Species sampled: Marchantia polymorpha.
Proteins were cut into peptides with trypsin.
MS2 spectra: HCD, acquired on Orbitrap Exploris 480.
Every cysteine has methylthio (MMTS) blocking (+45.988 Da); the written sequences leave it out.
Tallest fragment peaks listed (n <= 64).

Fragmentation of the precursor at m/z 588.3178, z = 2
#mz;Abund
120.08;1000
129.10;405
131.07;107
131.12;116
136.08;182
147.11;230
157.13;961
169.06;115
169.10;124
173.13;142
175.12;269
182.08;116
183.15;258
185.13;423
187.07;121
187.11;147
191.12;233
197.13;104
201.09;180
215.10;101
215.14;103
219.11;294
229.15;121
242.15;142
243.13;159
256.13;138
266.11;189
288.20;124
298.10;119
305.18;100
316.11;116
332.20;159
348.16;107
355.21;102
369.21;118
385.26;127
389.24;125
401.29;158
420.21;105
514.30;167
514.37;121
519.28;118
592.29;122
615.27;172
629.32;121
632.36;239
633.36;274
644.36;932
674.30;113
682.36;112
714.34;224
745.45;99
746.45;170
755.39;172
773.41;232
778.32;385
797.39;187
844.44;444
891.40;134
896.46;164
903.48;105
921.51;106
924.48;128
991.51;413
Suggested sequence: AIFAEPSALEK (99%)
Molecular formula: C54H86N12O17 | Theoretical neutral mass: 1174.6234 Da | Precursor mass error: -2.0 ppm | Share of listed intensity explained: 45% | Backbone bonds with an ion: 7 of 10 | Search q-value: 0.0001 | Source protein: Vacuolar protein 8 (AXG93_4242s1210, A0A176VVL9) | Observed mass: 1174.621 Da
Marked peaks:
m/z 147.11: y1
m/z 389.24: y3
m/z 644.36: y6
m/z 773.41: y7
m/z 844.44: y8
m/z 991.51: y9
m/z 185.13: b2
m/z 332.20: b3
m/z 629.32: b6
m/z 129.10: y1-H2O
m/z 755.39: y7-H2O
m/z 157.13: a2
m/z 256.13: internal-PSA
m/z 348.16: internal-FAE
m/z 369.21: internal-PSAL
m/z 120.08: imm. F